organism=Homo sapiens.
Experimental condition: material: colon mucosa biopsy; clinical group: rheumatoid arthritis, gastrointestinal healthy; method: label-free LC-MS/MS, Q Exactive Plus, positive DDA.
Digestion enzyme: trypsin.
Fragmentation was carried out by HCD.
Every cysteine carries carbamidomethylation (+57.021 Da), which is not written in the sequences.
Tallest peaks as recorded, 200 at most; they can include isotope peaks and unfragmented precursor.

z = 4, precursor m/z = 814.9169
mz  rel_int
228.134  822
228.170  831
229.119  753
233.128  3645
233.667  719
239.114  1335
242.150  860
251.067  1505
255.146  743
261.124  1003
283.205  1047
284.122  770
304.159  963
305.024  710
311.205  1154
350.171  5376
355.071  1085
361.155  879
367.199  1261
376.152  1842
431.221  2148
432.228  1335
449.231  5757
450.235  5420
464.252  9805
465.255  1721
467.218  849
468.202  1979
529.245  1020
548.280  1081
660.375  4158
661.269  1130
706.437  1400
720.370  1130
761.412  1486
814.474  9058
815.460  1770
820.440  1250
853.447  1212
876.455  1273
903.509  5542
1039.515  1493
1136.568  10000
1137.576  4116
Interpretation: VEHTPDGVKWLDTQVVLAMPYDTPVPGYK as its M+1 isotope
Estimated confidence: 90%
Next best: none close
Modified residues: none
Formula: C150H227N35O44S
Theoretical neutral mass: 3254.6322 Da
Share of listed intensity explained: 48%
Cleavages seen: 7 of 28
Species: Homo sapiens
Explained peaks: 228.134: internal-QV, 228.170: internal-VK, 229.119: b2, 233.128: internal-PY-CO, 239.114: internal-HT, 261.124: internal-PY, 350.171: y3-NH3, 367.199: y3, 376.152: internal-PYD, 464.252: y4, 465.255: y4 iso1, 660.375: y6, 876.455: y8, 1039.515: y9, 1136.568: y10, 1137.576: y10 iso1